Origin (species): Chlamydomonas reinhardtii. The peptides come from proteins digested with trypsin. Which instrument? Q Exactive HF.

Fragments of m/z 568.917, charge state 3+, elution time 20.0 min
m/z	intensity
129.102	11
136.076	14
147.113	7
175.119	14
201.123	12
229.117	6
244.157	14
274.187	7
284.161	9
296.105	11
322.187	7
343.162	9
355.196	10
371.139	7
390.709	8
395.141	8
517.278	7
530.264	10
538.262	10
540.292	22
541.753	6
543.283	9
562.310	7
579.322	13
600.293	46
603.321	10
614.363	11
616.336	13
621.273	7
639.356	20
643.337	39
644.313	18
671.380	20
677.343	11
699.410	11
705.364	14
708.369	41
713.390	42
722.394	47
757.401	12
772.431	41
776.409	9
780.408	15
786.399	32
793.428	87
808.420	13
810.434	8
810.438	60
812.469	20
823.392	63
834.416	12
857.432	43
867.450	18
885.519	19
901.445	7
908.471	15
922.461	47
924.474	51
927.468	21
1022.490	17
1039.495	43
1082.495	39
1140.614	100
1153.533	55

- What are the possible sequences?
  EVC[+57.0215]YAC[+57.0215]VDEKEFR
Reliability: 99%

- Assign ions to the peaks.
  136.076 (Imm-Y); 175.119 (y1); 201.123 (a2); 229.117 (b2); 322.187 (y2); 371.139 (b3-H2O); 395.141 (C[+57.0215]YA internal); 541.753 (y8 2+); 579.322 (y4); 708.369 (y5); 823.392 (y6); 922.461 (y7); 1082.495 (y8); 1153.533 (y9)

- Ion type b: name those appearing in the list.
  b2.

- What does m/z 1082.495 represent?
  m/z 1082.495, ion y8, the last 8 residues (CVDEKEFR), charge 1+.

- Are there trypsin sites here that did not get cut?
  1 (after K10).